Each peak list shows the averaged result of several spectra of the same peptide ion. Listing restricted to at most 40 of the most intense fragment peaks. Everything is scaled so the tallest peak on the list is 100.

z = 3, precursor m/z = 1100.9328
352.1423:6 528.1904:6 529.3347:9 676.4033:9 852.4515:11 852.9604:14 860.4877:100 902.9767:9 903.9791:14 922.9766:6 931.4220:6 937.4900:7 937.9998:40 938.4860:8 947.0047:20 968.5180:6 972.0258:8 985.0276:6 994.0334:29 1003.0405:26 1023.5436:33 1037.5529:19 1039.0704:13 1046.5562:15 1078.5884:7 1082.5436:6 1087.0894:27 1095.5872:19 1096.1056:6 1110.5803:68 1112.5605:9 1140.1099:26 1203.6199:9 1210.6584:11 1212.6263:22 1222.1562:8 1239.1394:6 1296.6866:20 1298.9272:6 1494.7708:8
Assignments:
860.49  y8
1110.58  y10
938.00  b19-NH3++
1023.54  y9
994.03  b20-H2O++
1087.09  b22-H2O++
1003.04  b20++
1212.63  b24-NH3++
1296.69  y12
1037.55  b21-H2O++
1046.56  b21++
852.96  b17++ M+1
852.45  b17++
902.98  b18++
529.33  y5
676.40  y6
938.49  b19-NH3++ M+1
937.49  b19-H2O++
968.52  y19-H2O++
1096.11  b22++
Best hit: SILSSPLPDRPALVDAATSISVSYPSFLAAVR - 90%
Chemical formula: C149H242N38O46
Theoretical neutral mass: 3299.7765 Da
Bond coverage: 9 of 31
Order not shown by the fragments: S1-A17, S19-I20, P25-S26, L28-R32

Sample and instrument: Derived from Zea mays. Fragmentation type: CID.